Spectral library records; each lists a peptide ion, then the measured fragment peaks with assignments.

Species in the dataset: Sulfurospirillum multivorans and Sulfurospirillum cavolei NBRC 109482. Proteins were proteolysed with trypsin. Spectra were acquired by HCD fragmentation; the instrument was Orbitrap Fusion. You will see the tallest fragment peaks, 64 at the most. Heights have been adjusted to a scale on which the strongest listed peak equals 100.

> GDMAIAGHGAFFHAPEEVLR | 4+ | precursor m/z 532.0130
  103.054|7
  104.053|6 imm M
  110.071|36 imm H
  120.081|64 imm F
  127.050|22
  129.102|16
  136.076|17
  145.061|9 a2
  147.113|9
  157.134|24 int AI-CO
  173.056|13 b2
  173.453|8
  175.090|8 int MA-CO
  175.119|11 y1
  177.102|14
  185.129|14 int AI
  203.085|9 int MA
  205.097|13
  210.087|6
  275.208|5
  283.144|7
  286.086|11 b3-H2O
  304.096|11 b3
  371.708|25 y6++
  375.134|5 b4
  413.193|14 int HGAF
  448.215|11
  455.738|6
  463.270|11
  469.736|10
  475.757|6 y8++
  491.256|6
  503.925|6 y13+++
  505.254|19
  516.315|7 y4
  522.933|6 y14+++
  523.267|7 y14+++ iso1
  540.777|11 y9-NH3++
  546.611|14 y15+++
  561.300|15
  574.302|7
  584.306|13 y16+++
  591.329|12
  607.985|14 y17+++
  622.311|18
  645.355|6 y5
  674.384|7
  686.855|15 y12++
  688.321|6
  690.398|13
  695.846|12
  724.357|28
  725.375|6
  742.411|100 y6
  755.384|9 y13++
  783.895|14 y14++
  801.406|7
  813.448|31 y7
  819.414|26 y15++
  837.466|12
  872.443|10
  950.507|8 y8
  1003.483|5
  1080.551|11 y9-NH3
ID confidence: 99%

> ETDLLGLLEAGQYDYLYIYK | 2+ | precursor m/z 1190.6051
  129.102|11 y1-H2O
  136.076|5 imm Y
  146.323|3
  147.113|8 y1
  173.451|100
  173.456|34
  249.159|4
  258.145|5
  289.850|4
  310.176|6 y2
  312.155|4
  328.114|5 b3-H2O
  336.393|4
  346.125|7 b3
  413.203|5
  423.260|4 y3
  459.210|4 b4
  554.284|4 b5-H2O
  586.324|5 y4
  611.303|5 b6-H2O
  613.357|5
  629.313|9 b6
  688.989|4
  697.375|4
  714.405|4 a7
  742.400|5 b7
  805.877|4
  862.468|5 y6
  898.045|3
  977.498|4 y7
  1027.182|3
  1040.630|4
  1064.067|3
  1080.851|4
  1087.172|4
  1094.442|3
  1149.016|3
  1158.024|4
  1164.022|4
  1164.681|4
  1172.026|9
  1181.033|8
  1196.833|3
  1215.663|3
  1278.712|3
  1314.126|3
  1325.645|7 y10
  1330.770|3
  1347.745|3
  1368.738|3
  1396.680|8 y11
  1444.965|4
  1525.723|9 y12
  1544.042|3
  1575.123|3
  1602.375|3
  1602.610|3
  1638.810|7 y13
  1684.818|4
  1803.878|3
  1836.202|4
  1931.509|4
  1971.363|4
  1990.971|4
ID confidence: 99%

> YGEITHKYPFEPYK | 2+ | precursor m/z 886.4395
  110.071|6 imm H
  129.102|11 y1-H2O
  130.086|6 y1-NH3
  136.076|11 imm Y
  147.113|18 y1
  221.092|12 b2
  233.129|16 int YP-CO
  239.114|7 int TH
  244.166|12
  261.123|16 int YP
  266.161|10 int HK
  310.176|15 y2
  315.203|11
  350.135|36 b3
  367.209|5 int THK
  374.171|7 int PFE
  389.218|6 y3-H2O
  407.229|100 y3
  417.216|6
  430.303|10
  435.224|5 a4
  446.244|5
  463.219|5 b4
  512.291|8
  514.226|8
  518.261|10 y4-H2O
  530.301|14
  536.272|8 y4
  544.346|8
  547.291|6
  582.289|6
  599.315|10
  604.809|9 y9++
  609.300|7
  610.283|11
  615.387|6
  625.375|10
  627.310|22
  643.386|11
  655.335|8 y10++
  672.405|12
  673.331|9 a6
  683.313|8 b6-H2O
  701.326|15 b6
  711.876|8 y11++
  723.369|6
  731.855|8 b12++
  740.395|10
  771.474|12
  780.394|44 y6
  802.390|5
  804.910|6 y13++
  813.387|7 b13++
  829.422|29 b7
  868.490|6
  869.474|14
  877.435|11 parent-H2O++
  943.457|35 y7
  974.474|16 b8-H2O
  992.485|26 b8
  1071.552|22 y8
  1208.611|19 y9
  1309.659|16 y10
  1365.649|31 b11
ID confidence: 99%

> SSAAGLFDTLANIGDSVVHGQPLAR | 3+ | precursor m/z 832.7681
  120.081|36 imm F
  129.102|24
  136.076|26
  147.113|16
  157.061|20 b2-H2O
  173.128|9
  173.452|56
  175.071|11 b2
  175.119|26 y1
  200.103|11 int AAG
  201.123|17
  215.139|12 int TL
  228.098|63 b3-H2O
  229.118|14
  242.150|14 int AGL
  246.108|55 b3
  285.192|12
  313.187|9 int AAGL
  314.171|9
  317.145|13 b4
  338.146|14
  356.156|35 b5-H2O
  364.150|11 int FDT
  374.167|24 b5
  382.208|13
  385.209|11
  389.720|9 y7++
  401.203|10 int DTLA
  420.126|25
  442.230|10
  451.230|18
  456.293|49 y4
  459.256|23 a6
  469.241|28 b6-H2O
  487.252|27 b6
  532.305|10 y10++
  551.167|10
  618.328|23 y12++
  641.374|62 y6
  672.384|13
  674.869|15 y13++
  731.893|37 y14++
  767.411|76 y15++
  775.399|10
  778.432|77 y7
  823.953|32 y16++
  874.478|38 y17++
  877.501|46 y8
  931.991|69 y18++
  976.568|12 y9
  996.520|13 y19-H2O++
  997.019|22 y19-NH3++
  1002.502|19
  1005.525|100 y19++
  1062.067|21 y20++
  1063.605|20 y10
  1090.577|42 y21++
  1115.590|9
  1126.096|10 y22++
  1178.630|10 y11
  1235.650|89 y12
  1348.733|18 y13
  1462.778|17 y14
  1533.812|15 y15
ID confidence: 99%

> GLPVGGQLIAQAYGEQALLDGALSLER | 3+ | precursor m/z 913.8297
  136.076|17 imm Y
  143.118|4 a2
  169.134|12 int PV-CO
  173.450|11
  173.455|9
  175.119|15 y1
  187.071|9 int GE
  197.129|6 int PV
  199.181|4
  200.103|11 int AQ
  258.108|5 int EQ
  268.165|14 b3
  271.140|6 int AQA
  304.161|11 y2
  311.171|4 int PVGG
  313.187|5 int IAQ
  315.130|11 int GEQ
  339.239|5 a4
  350.135|5 int YGE
  356.193|4 int GGQL
  367.234|9 b4
  386.167|7 int GEQA
  417.246|12 y3
  424.256|5 b5
  439.230|10 int PVGGQ
  468.270|8
  478.193|7 int YGEQ
  504.278|41 y4
  549.231|11
  552.315|13 int PVGGQL
  609.336|9 b7
  617.362|26 y5
  620.268|10
  665.399|20
  688.400|12 y6
  694.426|5 a8
  722.420|17 b8
  736.437|6
  742.381|32
  745.421|78 y7
  748.327|13
  807.510|4 a9
  819.365|9
  827.434|12
  835.505|26 b9
  842.438|4 y8-H2O
  860.448|100 y8
  864.495|9
  906.542|11 b10
  932.448|6
  935.533|10
  973.532|87 y9
  1034.601|9 b11
  1045.532|4
  1086.616|46 y10
  1098.595|6
  1105.637|14 b12
  1157.653|29 y11
  1268.701|11 b13
  1285.716|7 y12
  1287.633|4
  1357.725|4
  1454.766|5 b15
  1471.778|9 y14
ID confidence: 98%